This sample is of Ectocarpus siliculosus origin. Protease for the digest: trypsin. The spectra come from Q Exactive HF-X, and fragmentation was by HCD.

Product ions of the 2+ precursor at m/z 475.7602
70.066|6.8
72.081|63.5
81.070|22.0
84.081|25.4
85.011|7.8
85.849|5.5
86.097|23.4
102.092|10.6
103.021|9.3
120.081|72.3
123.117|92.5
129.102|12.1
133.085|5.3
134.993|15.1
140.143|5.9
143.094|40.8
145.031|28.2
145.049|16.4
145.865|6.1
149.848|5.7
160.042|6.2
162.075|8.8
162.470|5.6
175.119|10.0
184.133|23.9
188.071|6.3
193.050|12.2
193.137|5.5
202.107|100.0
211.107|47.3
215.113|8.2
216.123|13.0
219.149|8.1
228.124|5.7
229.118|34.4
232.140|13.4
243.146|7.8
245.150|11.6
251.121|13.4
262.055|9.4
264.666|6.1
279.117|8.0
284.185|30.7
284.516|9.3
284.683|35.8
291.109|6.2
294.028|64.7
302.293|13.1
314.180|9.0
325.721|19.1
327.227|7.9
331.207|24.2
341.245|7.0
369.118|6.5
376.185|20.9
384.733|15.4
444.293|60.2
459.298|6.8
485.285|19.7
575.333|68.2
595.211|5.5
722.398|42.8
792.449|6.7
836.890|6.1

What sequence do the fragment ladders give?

Taking the precursor at m/z 475.7602 with its charge of 2+, we get a neutral mass of 949.506 Da.

y ions in order from the C-terminus, measured from water plus a proton (19.018):
y1 175.119: +156.101 = R
y2 232.140: +57.021 = G
y3 331.207: +99.067 = V
y4 444.293: +113.086 = L/I
y5 575.333: +131.040 = M
y6 722.398: +147.065 = F
Mass difference, last y ion to MH+: 228.12 = a gap that fits D + L/I, or E + V (order open)

Reading the b ions from the N-terminus, with a proton (1.007) as the start:
b2 229.118: +228.111 = a gap that fits D + L/I, or E + V, or M + P (order open)
b3 376.185: +147.067 = F

So far the sequence reads [gap 228.111]FMLVGR, with masses in place of the unread parts. L stands for leucine or isoleucine, which have the same mass.

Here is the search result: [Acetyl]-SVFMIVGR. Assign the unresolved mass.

Gap 228.111 -> [Acetyl]-SV (228.111)
Total: 949.506 Da calculated, 949.506 Da from the precursor.

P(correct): 99%
Matched peaks:
| m/z | ion |
|---|---|
| 72.08 | immonium V |
| 86.10 | immonium L/I |
| 120.08 | immonium F |
| 175.12 | y1 |
| 211.11 | b2-H2O |
| 215.11 | y2-NH3 |
| 229.12 | b2 |
| 232.14 | y2 |
| 314.18 | y3-NH3 |
| 331.21 | y3 |
| 376.19 | b3 |
| 444.29 | y4 |
| 575.33 | y5 |
| 722.40 | y6 |